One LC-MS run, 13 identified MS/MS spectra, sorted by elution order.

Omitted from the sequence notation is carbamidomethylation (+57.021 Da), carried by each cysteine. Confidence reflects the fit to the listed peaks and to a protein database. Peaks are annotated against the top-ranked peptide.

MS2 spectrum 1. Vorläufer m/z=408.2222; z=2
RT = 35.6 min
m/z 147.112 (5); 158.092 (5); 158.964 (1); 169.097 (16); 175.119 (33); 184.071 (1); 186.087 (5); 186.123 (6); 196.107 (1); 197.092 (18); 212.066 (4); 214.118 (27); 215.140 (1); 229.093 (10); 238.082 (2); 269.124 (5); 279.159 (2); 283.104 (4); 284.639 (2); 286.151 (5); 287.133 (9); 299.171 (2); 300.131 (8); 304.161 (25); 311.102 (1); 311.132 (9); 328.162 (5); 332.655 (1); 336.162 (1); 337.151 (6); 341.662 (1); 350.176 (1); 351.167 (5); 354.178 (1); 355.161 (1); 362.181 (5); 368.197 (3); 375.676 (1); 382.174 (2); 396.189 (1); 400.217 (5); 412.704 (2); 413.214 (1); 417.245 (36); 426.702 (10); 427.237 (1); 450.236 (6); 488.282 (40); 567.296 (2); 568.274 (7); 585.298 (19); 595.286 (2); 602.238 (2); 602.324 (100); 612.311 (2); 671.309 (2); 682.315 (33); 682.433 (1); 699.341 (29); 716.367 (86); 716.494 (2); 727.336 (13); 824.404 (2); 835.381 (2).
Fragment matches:
  175.119 y1
  304.161 y2
  417.245 y3
  488.282 y4
  602.324 y5
  716.367 y6
  214.118 b2
  328.162 b3
  158.092 y1-NH3
  286.151 y2-H2O
  287.133 y2-NH3
  400.217 y3-NH3
  585.298 y5-NH3
  699.341 y6-NH3
  350.176 y6-NH3^2
  196.107 b2-H2O
  197.092 b2-NH3
  311.132 b3-NH3
  382.174 b4-NH3
  186.123 a2
  186.087 int. NA
  229.093 int. NN
  299.171 int. NAI
  300.131 int. NNA
  413.214 int. NNAI
Putative IDs:
1. VNNAIER [0.99]
Theoretical neutral mass: 814.4297 Da
Share of listed intensity explained: 75%
Observed mass: 814.430 Da

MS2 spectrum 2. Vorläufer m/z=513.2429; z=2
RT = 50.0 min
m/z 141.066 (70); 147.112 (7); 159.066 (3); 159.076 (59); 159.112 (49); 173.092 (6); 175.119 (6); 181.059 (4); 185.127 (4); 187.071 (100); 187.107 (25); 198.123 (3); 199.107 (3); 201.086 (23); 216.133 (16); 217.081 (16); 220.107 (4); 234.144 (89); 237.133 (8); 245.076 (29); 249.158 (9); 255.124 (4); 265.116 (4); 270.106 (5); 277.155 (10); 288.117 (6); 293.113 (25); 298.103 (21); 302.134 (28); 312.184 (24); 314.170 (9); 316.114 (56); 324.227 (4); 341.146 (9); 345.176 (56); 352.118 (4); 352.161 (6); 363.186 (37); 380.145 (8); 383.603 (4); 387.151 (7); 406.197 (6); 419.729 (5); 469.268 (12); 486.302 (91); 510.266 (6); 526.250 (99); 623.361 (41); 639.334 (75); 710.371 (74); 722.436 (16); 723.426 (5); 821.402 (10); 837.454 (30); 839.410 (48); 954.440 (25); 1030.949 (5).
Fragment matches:
  147.112 y1
  234.144 y2
  363.186 y3
  526.250 y4
  639.334 y5
  710.371 y6
  839.410 y7
  954.440 y8
  187.071 b2
  316.114 b3
  387.151 b4
  216.133 y2-H2O
  345.176 y3-H2O
  821.402 y7-H2O
  298.103 b3-H2O
  159.076 a2
  288.117 a3
  173.092 int. EA-CO
  185.127 int. AL
  201.086 int. EA
  217.081 int. ES
  245.076 int. DE
  249.158 int. LY-CO
  265.116 int. YE-CO
  277.155 int. LY
  293.113 int. YE
  314.170 int. EAL
  380.145 int. YES
  406.197 int. LYE
Putative IDs:
1. ADEALYESK [0.99]
Theoretical neutral mass: 1024.4713 Da
Share of listed intensity explained: 66%
Observed mass: 1024.471 Da

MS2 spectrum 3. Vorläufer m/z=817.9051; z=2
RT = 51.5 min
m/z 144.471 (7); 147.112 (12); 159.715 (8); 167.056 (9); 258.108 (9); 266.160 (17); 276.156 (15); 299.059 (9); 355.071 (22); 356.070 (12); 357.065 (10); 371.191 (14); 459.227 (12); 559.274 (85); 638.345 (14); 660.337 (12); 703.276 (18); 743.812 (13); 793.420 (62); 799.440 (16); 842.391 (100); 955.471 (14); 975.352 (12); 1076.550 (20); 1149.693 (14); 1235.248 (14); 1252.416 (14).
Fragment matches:
  147.112 y1
  276.156 y2
  559.274 y5
  842.391 y8
  955.471 y9
  266.160 b2
  793.420 b7
  1076.550 b10
Putative IDs:
1. HKGDELIPGEPADEK [0.90]
Theoretical neutral mass: 1633.7948 Da
Share of listed intensity explained: 57%
Observed mass: 1633.796 Da

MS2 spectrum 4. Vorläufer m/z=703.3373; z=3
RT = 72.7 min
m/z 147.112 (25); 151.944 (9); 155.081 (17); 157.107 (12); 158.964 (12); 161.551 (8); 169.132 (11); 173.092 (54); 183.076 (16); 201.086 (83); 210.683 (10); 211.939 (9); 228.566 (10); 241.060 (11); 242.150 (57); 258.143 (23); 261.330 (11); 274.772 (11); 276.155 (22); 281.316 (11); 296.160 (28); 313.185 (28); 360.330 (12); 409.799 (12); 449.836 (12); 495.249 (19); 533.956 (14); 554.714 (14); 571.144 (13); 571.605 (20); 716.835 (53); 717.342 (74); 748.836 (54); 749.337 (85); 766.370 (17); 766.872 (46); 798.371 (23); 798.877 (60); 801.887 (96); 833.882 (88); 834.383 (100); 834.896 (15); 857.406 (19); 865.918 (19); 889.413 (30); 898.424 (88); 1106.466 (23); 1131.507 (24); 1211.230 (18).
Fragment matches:
  147.112 y1
  276.155 y2
  1106.466 y9
  748.836 y12^2
  798.371 y13^2
  833.882 y14^2
  201.086 b2
  258.143 y2-H2O
  716.835 y12-CH4SO^2
  766.370 y13-CH4SO^2
  801.887 y14-CH4SO^2
  889.413 y15-NH3^2
  183.076 b2-H2O
  296.160 b3-H2O
  495.249 b5-H2O
  173.092 a2
  313.185 int. ALQ
  717.342 y12-CH4SO^2 iso1
  749.337 y12^2 iso1
  834.383 y14^2 iso1
Putative IDs:
1. EALQAVYARPNDDEM[+15.9949]IEK [0.90]
Theoretical neutral mass: 2106.9892 Da
Share of listed intensity explained: 62%
Observed mass: 2106.990 Da

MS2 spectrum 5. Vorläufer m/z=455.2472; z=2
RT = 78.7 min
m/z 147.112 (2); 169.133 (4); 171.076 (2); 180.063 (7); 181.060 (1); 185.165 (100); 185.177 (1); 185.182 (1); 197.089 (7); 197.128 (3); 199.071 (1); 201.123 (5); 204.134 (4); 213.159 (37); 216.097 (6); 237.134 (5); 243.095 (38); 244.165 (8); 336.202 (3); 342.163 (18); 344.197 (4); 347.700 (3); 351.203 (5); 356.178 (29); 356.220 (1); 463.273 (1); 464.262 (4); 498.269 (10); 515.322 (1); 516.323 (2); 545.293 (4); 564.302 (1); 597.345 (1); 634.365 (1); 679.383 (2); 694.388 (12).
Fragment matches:
  147.112 y1
  204.134 y2
  351.203 y3
  498.269 y4
  597.345 y5
  694.388 y6
  347.700 y6^2
  216.097 b2
  199.071 b2-NH3
Putative IDs:
1. TNPVFFGK [0.90]
Theoretical neutral mass: 908.4756 Da
Share of listed intensity explained: 13%
Observed mass: 908.480 Da

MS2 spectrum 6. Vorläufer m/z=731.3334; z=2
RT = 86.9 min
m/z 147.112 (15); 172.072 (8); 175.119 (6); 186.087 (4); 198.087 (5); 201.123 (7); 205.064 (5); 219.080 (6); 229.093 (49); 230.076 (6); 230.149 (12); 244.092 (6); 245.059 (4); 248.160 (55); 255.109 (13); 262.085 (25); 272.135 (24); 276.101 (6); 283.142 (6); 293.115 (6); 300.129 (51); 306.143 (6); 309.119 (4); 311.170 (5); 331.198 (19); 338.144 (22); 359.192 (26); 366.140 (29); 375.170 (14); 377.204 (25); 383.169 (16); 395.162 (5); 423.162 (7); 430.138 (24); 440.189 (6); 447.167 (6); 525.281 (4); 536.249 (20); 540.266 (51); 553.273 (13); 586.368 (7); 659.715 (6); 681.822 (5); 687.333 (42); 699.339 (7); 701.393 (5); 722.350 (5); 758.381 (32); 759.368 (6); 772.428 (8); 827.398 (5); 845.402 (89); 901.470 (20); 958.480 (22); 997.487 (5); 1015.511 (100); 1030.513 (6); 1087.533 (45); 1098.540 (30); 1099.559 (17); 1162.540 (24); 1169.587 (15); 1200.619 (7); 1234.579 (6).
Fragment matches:
  147.112 y1
  248.160 y2
  377.204 y3
  540.266 y4
  687.333 y5
  845.402 y7
  958.480 y8
  1015.511 y9
  1162.540 y10
  229.093 b3
  300.129 b4
  447.167 b5
  230.149 y2-H2O
  359.192 y3-H2O
  827.398 y7-H2O
  997.487 y9-H2O
  1098.540 y10-CH4SO
  1169.587 y11-CH4SO
  383.169 b5-CH4SO
  430.138 b5-NH3
  440.189 b6-CH4SO
  553.273 b7-CH4SO
  272.135 a4
  699.339 prec-CH4SO^2
  172.072 int. GN
  186.087 int. NA
  201.123 int. LS
  205.064 int. M[+15.9949]G
  219.080 int. AM[+15.9949]
  276.101 int. AM[+15.9949]G
  293.115 int. YE
  306.143 int. SAF
Putative IDs:
1. GGNAM[+15.9949]GLSAFYETK [0.90]
Theoretical neutral mass: 1460.6606 Da
Share of listed intensity explained: 67%
Observed mass: 1460.652 Da

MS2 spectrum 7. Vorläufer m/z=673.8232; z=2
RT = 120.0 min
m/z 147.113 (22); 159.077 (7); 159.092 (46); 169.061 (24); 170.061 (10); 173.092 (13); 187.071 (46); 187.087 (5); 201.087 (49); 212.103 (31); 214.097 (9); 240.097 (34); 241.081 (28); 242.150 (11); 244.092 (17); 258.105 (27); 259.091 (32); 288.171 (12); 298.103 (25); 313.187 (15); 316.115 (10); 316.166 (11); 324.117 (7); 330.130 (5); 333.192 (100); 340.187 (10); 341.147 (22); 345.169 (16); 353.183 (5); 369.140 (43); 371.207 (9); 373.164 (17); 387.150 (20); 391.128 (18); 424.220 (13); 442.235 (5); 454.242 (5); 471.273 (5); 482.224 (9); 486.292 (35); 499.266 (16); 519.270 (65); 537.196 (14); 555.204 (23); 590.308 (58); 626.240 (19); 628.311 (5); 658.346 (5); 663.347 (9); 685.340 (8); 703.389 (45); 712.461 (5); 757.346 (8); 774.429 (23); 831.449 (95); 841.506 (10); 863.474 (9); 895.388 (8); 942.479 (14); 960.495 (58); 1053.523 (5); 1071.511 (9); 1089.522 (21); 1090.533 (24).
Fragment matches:
  147.113 y1
  333.192 y2
  519.270 y3
  590.308 y4
  703.389 y5
  774.429 y6
  831.449 y7
  960.495 y8
  187.071 b2
  258.105 b3
  387.150 b4
  316.166 y2-NH3
  942.479 y8-H2O
  169.061 b2-H2O
  240.097 b3-H2O
  369.140 b4-H2O
  555.204 b6-H2O
  626.240 b7-H2O
  159.077 a2
  173.092 int. AE-CO
  201.087 int. AE
  241.081 int. EE-H2O
  242.150 int. GAL
  259.091 int. EE
  298.103 int. EEG-H2O
  313.187 int. GALA
  316.115 int. EEG
  330.130 int. AEE
  345.169 int. WW-CO
  371.207 int. LAW
  373.164 int. WW
  159.092 imm. W
Putative IDs:
1. EGAEEGALAWWK [0.99]
Theoretical neutral mass: 1345.6303 Da
Share of listed intensity explained: 73%
Observed mass: 1345.632 Da

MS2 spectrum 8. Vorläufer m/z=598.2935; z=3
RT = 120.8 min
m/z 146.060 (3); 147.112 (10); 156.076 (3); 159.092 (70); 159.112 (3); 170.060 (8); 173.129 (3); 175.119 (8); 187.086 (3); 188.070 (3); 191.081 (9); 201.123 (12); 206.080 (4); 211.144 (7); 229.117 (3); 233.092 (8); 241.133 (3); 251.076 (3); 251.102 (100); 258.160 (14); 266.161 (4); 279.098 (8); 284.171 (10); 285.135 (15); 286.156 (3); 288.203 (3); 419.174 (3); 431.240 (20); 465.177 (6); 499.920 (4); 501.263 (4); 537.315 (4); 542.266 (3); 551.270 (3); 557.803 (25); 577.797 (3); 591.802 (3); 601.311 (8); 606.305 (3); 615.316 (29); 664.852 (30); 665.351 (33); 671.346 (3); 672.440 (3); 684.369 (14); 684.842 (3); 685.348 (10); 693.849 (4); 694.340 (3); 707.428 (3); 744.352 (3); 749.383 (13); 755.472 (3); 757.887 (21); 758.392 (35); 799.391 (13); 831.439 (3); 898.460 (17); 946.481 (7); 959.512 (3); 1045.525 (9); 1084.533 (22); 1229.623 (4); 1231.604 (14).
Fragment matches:
  147.112 y1
  284.171 y2
  431.240 y3
  501.263 y8^2
  557.803 y9^2
  1229.623 y10
  615.316 y10^2
  664.852 y11^2
  757.887 y12^2
  279.098 b2
  465.177 b3
  266.161 y2-H2O
  606.305 y10-H2O^2
  749.383 y12-NH3^2
  551.270 b9-NH3^2
  251.102 a2
  201.123 int. DI-CO
  229.117 int. DI
  258.160 int. WV-CO
  285.135 int. FH
  286.156 int. WV
  159.092 imm. W
  665.351 y11^2 iso1
  758.392 y12^2 iso1
Putative IDs:
1. DYWVDIGRLEDFHK [0.99]
Theoretical neutral mass: 1791.8580 Da
Share of listed intensity explained: 67%
Observed mass: 1791.859 Da

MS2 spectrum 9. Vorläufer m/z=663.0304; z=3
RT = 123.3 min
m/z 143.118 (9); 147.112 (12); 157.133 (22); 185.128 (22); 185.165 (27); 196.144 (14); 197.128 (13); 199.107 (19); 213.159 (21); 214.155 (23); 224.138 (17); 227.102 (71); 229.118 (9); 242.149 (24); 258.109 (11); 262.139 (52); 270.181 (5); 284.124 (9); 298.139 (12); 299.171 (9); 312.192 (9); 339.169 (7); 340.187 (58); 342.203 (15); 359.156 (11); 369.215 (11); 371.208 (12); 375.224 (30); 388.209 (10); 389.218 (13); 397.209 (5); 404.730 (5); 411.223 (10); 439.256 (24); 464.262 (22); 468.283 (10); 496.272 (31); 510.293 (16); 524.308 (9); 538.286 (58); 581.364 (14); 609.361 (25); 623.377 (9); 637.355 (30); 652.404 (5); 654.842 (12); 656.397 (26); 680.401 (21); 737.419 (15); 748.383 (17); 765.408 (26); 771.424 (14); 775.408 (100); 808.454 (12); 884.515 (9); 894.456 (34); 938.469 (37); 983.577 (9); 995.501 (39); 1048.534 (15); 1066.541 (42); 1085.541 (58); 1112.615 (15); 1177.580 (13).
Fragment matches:
  147.112 y1
  262.139 y2
  375.224 y3
  538.286 y4
  637.355 y5
  765.408 y6
  894.456 y7
  995.501 y8
  1066.541 y9
  185.128 b2
  411.223 b4
  524.308 b5
  623.377 b6
  680.401 b7
  748.383 y6-NH3
  1048.534 y9-H2O
  1177.580 y10-NH3
  157.133 a2
  652.404 a7
  270.181 int. IVG
  298.139 int. APE
  299.171 int. GLQ
  340.187 int. PEI
  342.203 int. EIV
  359.156 int. TEQ
  439.256 int. PEIV
  496.272 int. PEIVG
  609.361 int. PEIVGL
Putative IDs:
1. IAPEIVGLQATEQVYIDK [0.99]
Theoretical neutral mass: 1986.0674 Da
Share of listed intensity explained: 48%
Observed mass: 1986.069 Da
Probable co-eluting peptide: QLFYPVDFAAR [z=2] - b2 242.149, b3 389.218, y4 464.262, y7 775.408, y8 938.469, y9 1085.541

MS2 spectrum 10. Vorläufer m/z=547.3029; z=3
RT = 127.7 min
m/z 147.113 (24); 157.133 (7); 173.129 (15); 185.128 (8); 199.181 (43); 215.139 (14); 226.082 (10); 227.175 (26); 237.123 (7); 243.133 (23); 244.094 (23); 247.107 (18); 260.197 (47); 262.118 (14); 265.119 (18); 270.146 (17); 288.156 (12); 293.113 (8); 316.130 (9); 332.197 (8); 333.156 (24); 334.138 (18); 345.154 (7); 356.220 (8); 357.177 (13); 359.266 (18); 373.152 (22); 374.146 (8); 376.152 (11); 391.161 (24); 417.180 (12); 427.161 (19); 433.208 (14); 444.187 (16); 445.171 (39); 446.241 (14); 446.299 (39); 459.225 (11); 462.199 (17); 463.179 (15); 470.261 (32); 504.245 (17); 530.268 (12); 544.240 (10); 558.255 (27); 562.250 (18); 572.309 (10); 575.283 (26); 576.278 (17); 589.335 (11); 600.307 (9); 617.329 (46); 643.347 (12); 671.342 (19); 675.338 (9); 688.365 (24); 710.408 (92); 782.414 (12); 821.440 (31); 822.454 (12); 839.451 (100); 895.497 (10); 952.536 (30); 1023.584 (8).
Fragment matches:
  147.113 y1
  260.197 y2
  359.266 y3
  446.299 y4
  710.408 y6
  839.451 y7
  952.536 y8
  227.175 b2
  356.220 b3
  470.261 b4
  617.329 b5
  688.365 b6
  215.139 y4-NH3^2
  821.440 y7-H2O
  600.307 b5-NH3
  671.342 b6-NH3
  199.181 a2
  589.335 a5
  157.133 int. AI-CO
  185.128 int. AI
  226.082 int. EN-H2O
  237.123 int. YT-CO
  243.133 int. IE
  244.094 int. EN
  247.107 int. YT-H2O
  262.118 int. NF
  265.119 int. YT
  270.146 int. TSV-H2O
  288.156 int. TSV
  293.113 int. EY
  332.197 int. FAI
  333.156 int. NFA
  357.177 int. IEN
  373.152 int. ENF-H2O
  391.161 int. ENF
  446.241 int. NFAI
  462.199 int. ENFA
  504.245 int. IENF
Putative IDs:
1. LIENFAIEYTSVLK [0.99]
Theoretical neutral mass: 1638.8869 Da
Share of listed intensity explained: 71%
Observed mass: 1638.887 Da

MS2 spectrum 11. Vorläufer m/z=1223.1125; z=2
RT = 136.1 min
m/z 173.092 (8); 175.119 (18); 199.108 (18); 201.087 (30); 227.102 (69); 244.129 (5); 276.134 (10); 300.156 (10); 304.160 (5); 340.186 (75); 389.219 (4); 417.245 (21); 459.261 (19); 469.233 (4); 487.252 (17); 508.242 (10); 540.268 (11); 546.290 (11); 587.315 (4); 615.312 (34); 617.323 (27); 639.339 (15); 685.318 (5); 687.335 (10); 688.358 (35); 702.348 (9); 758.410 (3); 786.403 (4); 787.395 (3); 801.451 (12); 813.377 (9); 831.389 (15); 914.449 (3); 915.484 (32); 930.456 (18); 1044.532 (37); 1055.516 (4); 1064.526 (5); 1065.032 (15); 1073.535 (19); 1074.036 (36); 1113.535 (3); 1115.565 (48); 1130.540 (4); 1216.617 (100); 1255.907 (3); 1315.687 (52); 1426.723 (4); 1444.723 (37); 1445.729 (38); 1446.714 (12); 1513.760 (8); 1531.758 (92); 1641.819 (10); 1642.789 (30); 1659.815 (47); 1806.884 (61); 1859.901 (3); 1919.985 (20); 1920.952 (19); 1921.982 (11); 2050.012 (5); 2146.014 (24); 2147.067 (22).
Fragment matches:
  175.119 y1
  304.160 y2
  417.245 y3
  546.290 y4
  617.323 y5
  688.358 y6
  801.451 y7
  915.484 y8
  1044.532 y9
  1115.565 y10
  1216.617 y11
  1315.687 y12
  1444.723 y13
  1531.758 y14
  1659.815 y15
  1806.884 y16
  1919.985 y17
  1073.535 y19^2
  201.087 b2
  300.156 b3
  639.339 b6
  786.403 b7
  914.449 b8
  1130.540 b10
  1426.723 y13-H2O
  1513.760 y14-H2O
  1641.819 y15-H2O
  1642.789 y15-NH3
  1064.526 y19-H2O^2
  1065.032 y19-NH3^2
  508.242 b5-H2O
  173.092 a2
  758.410 a7
  199.108 int. PE-CO
  227.102 int. PE
  276.134 int. FQ
  340.186 int. PEL
  389.219 int. LFQ
  487.252 int. PELF
  615.312 int. PELFQ
  702.348 int. PELFQS
  1074.036 y19^2 iso1
  1445.729 y13 iso1
Putative IDs:
1. EAVPELFQSEVTAENLAAELER [0.99]
Theoretical neutral mass: 2444.2071 Da
Share of listed intensity explained: 85%
Observed mass: 2444.210 Da

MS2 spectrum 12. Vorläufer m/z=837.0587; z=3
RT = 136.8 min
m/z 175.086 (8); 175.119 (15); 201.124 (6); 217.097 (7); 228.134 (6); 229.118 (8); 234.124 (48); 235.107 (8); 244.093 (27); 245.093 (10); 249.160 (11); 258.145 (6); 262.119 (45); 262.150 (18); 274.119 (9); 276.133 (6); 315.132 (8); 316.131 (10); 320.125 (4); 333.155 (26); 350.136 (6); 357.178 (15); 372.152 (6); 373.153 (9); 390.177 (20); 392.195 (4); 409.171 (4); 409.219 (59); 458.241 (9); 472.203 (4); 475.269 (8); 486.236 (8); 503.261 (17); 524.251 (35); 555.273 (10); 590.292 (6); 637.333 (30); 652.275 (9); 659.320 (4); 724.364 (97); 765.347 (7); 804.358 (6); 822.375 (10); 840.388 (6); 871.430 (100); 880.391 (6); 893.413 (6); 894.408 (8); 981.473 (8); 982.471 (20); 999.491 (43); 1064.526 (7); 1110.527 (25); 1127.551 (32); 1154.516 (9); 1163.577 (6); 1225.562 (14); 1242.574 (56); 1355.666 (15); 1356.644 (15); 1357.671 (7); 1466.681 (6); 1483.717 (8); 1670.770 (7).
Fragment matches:
  175.119 y1
  262.150 y2
  409.219 y3
  524.251 y4
  637.333 y5
  724.364 y6
  871.430 y7
  999.491 y8
  1127.551 y9
  1242.574 y10
  1355.666 y11
  1483.717 y12
  262.119 b2
  333.155 b3
  390.177 b4
  503.261 b5
  590.292 b6
  840.388 b8
  1154.516 b11
  392.195 y3-NH3
  981.473 y8-H2O
  982.471 y8-NH3
  1110.527 y9-NH3
  555.273 y9-H2O^2
  1466.681 y12-NH3
  245.093 b2-NH3
  316.131 b3-NH3
  373.153 b4-NH3
  486.236 b5-NH3
  659.320 b7-H2O
  822.375 b8-H2O
  893.413 b9-H2O
  894.408 b9-NH3
  234.124 a2
  475.269 a5
  201.124 int. LS
  229.118 int. LD
  235.107 int. YA
  244.093 int. DQ
  258.145 int. GLS
  276.133 int. QF
  315.132 int. ADQ
  350.136 int. YAD
  357.178 int. DQL
  372.152 int. DQQ
  409.171 int. SSYA
  472.203 int. DQLD
Putative IDs:
1. NFAGLSSYADQLDQQFSLDFSR [0.99]
Theoretical neutral mass: 2508.1557 Da
Share of listed intensity explained: 87%
Observed mass: 2508.154 Da

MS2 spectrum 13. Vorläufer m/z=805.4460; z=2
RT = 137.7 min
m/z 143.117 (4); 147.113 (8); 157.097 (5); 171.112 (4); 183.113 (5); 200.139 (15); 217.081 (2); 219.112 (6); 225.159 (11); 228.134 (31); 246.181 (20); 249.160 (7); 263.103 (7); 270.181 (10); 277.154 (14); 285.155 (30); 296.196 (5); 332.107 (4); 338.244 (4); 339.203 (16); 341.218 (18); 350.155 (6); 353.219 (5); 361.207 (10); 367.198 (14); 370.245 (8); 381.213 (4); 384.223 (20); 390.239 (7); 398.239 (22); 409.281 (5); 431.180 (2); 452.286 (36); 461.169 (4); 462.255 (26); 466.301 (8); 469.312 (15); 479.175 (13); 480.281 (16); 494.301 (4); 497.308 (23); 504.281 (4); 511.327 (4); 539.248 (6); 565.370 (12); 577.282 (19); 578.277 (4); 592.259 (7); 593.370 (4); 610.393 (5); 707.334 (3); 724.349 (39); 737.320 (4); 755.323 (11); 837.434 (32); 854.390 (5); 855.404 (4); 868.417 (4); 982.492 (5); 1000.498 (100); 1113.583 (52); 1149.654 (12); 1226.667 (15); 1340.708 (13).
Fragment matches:
  147.113 y1
  246.181 y2
  361.207 y3
  462.255 y4
  577.282 y5
  724.349 y6
  837.434 y7
  1000.498 y8
  1113.583 y9
  1226.667 y10
  1340.708 y11
  157.097 b2
  270.181 b3
  384.223 b4
  497.308 b5
  610.393 b6
  982.492 y8-H2O
  367.198 b4-NH3
  480.281 b5-NH3
  593.370 b6-NH3
  469.312 a5
  143.117 int. GL-CO
  171.112 int. GL
  200.139 int. LN-CO
  217.081 int. DT
  228.134 int. LN
  249.160 int. IY-CO
  263.103 int. FD
  277.154 int. IY
  285.155 int. GLN
  332.107 int. DTD
  341.218 int. LNL
  390.239 int. LIY
  398.239 int. GLNL
  431.180 int. DTDV
  479.175 int. FDTD
  504.281 int. NLIY
  539.248 int. YLFD
Putative IDs:
1. VGLNLIYLFDTDVK [0.99]
Theoretical neutral mass: 1608.8763 Da
Share of listed intensity explained: 77%
Observed mass: 1608.877 Da

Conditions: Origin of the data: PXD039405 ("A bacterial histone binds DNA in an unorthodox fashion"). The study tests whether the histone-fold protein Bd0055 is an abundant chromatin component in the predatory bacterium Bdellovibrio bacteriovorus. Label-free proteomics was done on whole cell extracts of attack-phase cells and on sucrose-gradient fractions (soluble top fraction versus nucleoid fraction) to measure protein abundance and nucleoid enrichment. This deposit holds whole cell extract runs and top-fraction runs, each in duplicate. Conditions of this sample: organism: Bdellovibrio bacteriovorus; material: cells; extract: whole cell extract; method: Q Exactive, HCD, 120 min gradient. Proteolysis was carried out with trypsin. Peptide fragmentation: HCD.